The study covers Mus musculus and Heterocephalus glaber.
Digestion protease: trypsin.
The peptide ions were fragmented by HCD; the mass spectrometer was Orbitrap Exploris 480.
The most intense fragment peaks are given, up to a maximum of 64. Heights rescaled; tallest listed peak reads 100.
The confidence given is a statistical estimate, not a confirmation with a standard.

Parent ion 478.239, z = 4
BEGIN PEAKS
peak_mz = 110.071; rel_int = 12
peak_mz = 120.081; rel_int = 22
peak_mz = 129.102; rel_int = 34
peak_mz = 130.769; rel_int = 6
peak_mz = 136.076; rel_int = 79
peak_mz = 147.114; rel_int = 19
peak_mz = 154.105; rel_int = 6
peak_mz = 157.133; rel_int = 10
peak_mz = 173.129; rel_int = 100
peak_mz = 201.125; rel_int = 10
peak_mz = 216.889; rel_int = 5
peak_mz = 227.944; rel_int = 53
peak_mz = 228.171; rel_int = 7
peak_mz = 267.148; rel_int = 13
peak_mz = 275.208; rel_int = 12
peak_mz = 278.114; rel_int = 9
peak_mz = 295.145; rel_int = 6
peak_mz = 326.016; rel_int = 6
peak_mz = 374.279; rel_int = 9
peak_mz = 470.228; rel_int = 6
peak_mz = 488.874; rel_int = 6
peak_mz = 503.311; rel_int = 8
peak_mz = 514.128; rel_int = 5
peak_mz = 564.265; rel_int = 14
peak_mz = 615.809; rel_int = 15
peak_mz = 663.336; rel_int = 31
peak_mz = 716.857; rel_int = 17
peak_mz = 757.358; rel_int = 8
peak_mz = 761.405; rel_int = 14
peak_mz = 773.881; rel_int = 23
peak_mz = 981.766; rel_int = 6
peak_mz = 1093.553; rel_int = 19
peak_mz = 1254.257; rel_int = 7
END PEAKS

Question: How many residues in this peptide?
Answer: 16 residues.

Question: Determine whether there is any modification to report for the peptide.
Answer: No, there is none to report.

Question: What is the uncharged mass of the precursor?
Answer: M = (m/z − 1.00728) × 4 = 1908.927 Da.

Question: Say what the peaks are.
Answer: y1 (147.114), y2 (275.208), y3 (374.279), y4 (503.311), y6 (761.405), y9 (1093.553), y10++ (615.809), y12++ (716.857), y13++ (773.881), b2 (201.125), y1-H2O (129.102), a2 (173.129), int VK (228.171), int YN (278.114), immonium H (110.071), immonium F (120.081), immonium Y (136.076)

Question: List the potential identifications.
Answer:
1) SLYNTTHGFQEEEVKK (confident, 99%)

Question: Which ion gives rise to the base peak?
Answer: mz=173.129; ion=a2; description=the first 2 residues (SL), charge 1+, minus CO

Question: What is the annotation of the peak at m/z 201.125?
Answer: m/z 201.125 is labelled b2, which refers to the first 2 residues (SL), charge 1+.

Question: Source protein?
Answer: Ethylmalonyl-CoA decarboxylase (GW7_05231, G5C4S3, Heterocephalus glaber), residues 29 to 44; number of other genes with the same peptide: 1.

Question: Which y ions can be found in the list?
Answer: y1, y2, y3, y4, y6, y9, y10, y12 and y13.